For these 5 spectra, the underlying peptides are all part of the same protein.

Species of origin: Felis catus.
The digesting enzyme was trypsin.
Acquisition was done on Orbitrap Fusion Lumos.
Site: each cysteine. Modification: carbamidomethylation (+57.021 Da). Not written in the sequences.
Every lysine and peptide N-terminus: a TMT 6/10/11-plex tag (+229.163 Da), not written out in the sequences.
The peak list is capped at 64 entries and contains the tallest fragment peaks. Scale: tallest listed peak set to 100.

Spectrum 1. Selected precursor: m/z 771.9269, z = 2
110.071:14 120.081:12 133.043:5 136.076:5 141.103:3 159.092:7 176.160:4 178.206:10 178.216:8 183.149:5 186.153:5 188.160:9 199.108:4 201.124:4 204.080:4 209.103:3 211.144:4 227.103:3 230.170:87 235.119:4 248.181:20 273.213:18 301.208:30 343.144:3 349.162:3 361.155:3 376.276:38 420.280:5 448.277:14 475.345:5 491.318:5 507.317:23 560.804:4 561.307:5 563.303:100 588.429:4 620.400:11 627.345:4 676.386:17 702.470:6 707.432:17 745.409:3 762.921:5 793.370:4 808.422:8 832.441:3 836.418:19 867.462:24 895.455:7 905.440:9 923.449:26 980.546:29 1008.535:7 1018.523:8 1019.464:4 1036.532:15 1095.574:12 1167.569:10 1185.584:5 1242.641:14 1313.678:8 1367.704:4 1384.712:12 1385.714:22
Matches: {"AFDICSLMK": 0.99}
Ions assigned:
imm(F): 120.081
imm(C(cam)): 133.043
internal SL: 201.124
whole tag: 230.170
a1+: 273.213
b1+: 301.208
internal ICS-H2O: 343.144
internal ICS: 361.155
y1+: 376.276
a2+: 420.280
b2+: 448.277
y2+: 507.317
b3+: 563.303
y3+: 620.400
b4+: 676.386
y4+: 707.432
prec-H2O++: 762.921
a5+: 808.422
b5+: 836.418
y5+: 867.462
a6+: 895.455
b6-H2O+: 905.440
b6+: 923.449
y6+: 980.546
a7+: 1008.535
b7-H2O+: 1018.523
b7+: 1036.532
y7+: 1095.574
b8+: 1167.569
y8+: 1242.641

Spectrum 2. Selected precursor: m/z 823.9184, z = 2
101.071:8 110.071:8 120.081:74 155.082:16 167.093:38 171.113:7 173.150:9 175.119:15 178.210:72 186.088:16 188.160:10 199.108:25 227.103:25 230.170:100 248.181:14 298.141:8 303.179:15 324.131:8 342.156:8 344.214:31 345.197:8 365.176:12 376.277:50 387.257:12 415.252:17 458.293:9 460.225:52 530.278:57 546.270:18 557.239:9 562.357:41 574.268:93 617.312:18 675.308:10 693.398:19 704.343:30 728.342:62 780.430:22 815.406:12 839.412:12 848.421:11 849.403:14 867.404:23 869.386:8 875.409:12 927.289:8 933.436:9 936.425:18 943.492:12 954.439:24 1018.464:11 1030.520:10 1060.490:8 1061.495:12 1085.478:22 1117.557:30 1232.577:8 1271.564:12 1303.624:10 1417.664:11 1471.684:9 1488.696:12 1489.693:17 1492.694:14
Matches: {"NADSSYSMWK": 0.99}
Ions assigned:
whole tag: 230.170
b1+: 344.214
y1+: 376.277
a2+: 387.257
b2+: 415.252
b3+: 530.278
y2+: 562.357
b4+: 617.312
y3+: 693.398
b5+: 704.343
y4+: 780.430
prec-NH3++: 815.406
a6+: 839.412
b6-H2O+: 849.403
b6+: 867.404
b7-H2O+: 936.425
y5+: 943.492
b7+: 954.439
y6+: 1030.520
b8+: 1085.478
y7+: 1117.557
y8+: 1232.577
b9+: 1271.564
y9+: 1303.624

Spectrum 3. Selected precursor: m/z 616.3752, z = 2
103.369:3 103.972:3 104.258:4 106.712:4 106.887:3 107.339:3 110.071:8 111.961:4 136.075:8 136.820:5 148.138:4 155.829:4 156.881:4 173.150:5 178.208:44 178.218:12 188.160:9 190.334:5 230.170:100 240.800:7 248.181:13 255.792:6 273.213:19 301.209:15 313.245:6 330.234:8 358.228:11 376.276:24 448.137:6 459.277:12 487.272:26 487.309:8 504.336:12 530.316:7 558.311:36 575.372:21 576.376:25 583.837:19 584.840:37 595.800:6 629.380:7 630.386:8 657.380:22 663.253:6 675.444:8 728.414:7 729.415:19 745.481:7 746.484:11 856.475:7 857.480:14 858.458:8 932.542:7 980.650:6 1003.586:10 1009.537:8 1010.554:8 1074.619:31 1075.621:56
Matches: {"AGEAVAQK": 0.99}
Ions assigned:
whole tag: 230.170
a1+: 273.213
b1+: 301.209
a2+: 330.234
b2+: 358.228
y1+: 376.276
a3+: 459.277
b3+: 487.272
y2-NH3+: 487.309
y2+: 504.336
a4+: 530.316
b4+: 558.311
y3+: 575.372
a5+: 629.380
b5+: 657.380
b6+: 728.414
y5+: 745.481
b7+: 856.475

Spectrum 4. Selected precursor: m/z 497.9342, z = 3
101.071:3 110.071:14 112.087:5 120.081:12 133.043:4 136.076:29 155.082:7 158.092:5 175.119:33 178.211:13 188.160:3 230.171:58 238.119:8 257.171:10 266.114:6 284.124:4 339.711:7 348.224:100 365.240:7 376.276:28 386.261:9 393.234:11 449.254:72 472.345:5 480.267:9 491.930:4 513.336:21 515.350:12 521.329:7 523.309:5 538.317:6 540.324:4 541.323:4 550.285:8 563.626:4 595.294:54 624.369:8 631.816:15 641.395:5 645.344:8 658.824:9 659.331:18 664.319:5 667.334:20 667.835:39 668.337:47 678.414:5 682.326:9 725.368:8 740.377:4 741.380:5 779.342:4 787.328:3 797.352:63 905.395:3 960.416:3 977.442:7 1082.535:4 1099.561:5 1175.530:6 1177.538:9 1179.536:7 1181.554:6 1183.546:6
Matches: {"YSDSDYKR": 0.99}
Ions assigned:
imm(R-NH3): 112.087
imm(Y): 136.076
y1-NH3+: 158.092
y1+: 175.119
whole tag: 230.171
y3-NH3++: 339.711
y3++: 348.224
a1+: 365.240
b1+: 393.234
y5++: 449.254
b2+: 480.267
prec-H2O+++: 491.930
y2-NH3+: 515.350
internal YK: 521.329
y7++: 550.285
b3+: 595.294
b4-H2O+: 664.319
y3-NH3+: 678.414
b4+: 682.326
b5-H2O+: 779.342
b5+: 797.352
b6+: 960.416
y7-NH3+: 1082.535
y7+: 1099.561

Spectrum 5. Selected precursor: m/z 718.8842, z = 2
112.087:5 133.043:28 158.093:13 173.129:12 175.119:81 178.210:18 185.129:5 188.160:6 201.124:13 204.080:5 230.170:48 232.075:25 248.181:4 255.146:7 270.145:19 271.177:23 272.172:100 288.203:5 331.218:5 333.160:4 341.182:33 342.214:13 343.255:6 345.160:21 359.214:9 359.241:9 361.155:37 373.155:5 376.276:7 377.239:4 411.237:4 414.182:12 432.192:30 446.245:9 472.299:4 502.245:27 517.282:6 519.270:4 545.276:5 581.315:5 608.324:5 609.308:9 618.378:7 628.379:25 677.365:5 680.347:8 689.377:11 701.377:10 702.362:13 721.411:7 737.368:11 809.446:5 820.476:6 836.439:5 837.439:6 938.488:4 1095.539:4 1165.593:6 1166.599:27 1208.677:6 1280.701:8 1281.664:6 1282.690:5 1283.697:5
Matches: {"ESYAGVTLDPR": 0.99}
Ions assigned:
imm(R-NH3): 112.087
y1-NH3+: 158.093
y1+: 175.119
whole tag: 230.170
y2-NH3+: 255.146
y2+: 272.172
a1+: 331.218
b1+: 359.214
b2+: 446.245
a3+: 581.315
b3+: 609.308
b4+: 680.347
b5+: 737.368
b6+: 836.439
b9+: 1165.593

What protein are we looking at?
Complement C5 (C5, A0ABI7X0N2).